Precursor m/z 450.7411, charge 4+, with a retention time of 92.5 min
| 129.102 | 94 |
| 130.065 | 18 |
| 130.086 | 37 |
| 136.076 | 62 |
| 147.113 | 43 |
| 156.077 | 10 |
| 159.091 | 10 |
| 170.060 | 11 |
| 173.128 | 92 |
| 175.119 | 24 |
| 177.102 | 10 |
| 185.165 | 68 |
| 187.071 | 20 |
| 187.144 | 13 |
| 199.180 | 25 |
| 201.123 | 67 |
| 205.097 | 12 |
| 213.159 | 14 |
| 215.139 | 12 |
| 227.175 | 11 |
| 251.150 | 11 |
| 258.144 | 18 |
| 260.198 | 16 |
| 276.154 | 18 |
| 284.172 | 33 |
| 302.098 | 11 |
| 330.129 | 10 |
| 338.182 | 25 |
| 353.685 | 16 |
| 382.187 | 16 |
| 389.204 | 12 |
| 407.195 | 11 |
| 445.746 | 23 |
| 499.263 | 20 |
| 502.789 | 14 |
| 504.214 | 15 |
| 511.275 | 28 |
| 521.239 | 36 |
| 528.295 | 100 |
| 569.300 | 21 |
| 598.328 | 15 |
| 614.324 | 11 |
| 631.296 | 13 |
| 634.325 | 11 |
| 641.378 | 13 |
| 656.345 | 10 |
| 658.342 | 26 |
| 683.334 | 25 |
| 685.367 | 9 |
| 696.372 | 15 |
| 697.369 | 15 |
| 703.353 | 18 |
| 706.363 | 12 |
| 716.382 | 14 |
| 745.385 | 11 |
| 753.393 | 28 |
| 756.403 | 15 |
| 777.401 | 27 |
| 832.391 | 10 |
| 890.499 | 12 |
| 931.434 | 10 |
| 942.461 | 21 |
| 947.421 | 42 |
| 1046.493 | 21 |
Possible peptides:
- IVSRPASFGEDLPFHK, probability 0.99
Precursor error: -0.7 ppm
Intensity explained: 33%
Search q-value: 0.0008
Peaks accounted for:
129.102	y1-H2O
130.086	y1-NH3
147.113	y1
185.165	a2
213.159	b2
284.172	y2
302.098	internal-GED
382.187	internal-PFH
511.275	y4-NH3
528.295	y4
641.378	y5
685.367	b13^2+
756.403	y6
942.461	y8
Further peaks fit a co-eluting peptide: DLKPDNLLIAHDGHIK/4 at m/z 450.50, with y2 260.198, y5 569.300, b6 683.334, y6 706.363, y7 777.401

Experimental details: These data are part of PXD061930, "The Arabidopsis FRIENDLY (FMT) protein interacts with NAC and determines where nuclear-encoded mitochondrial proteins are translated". Taxon: Arabidopsis thaliana. Experimental condition: material: seedlings; time: 8 days growth, 6 h biotin labelling; medium: liquid medium; extract: streptavidin-purified biotinylated proteins, on-bead trypsin digest. Digestion: trypsin. Acquisition instrument: Q Exactive Plus.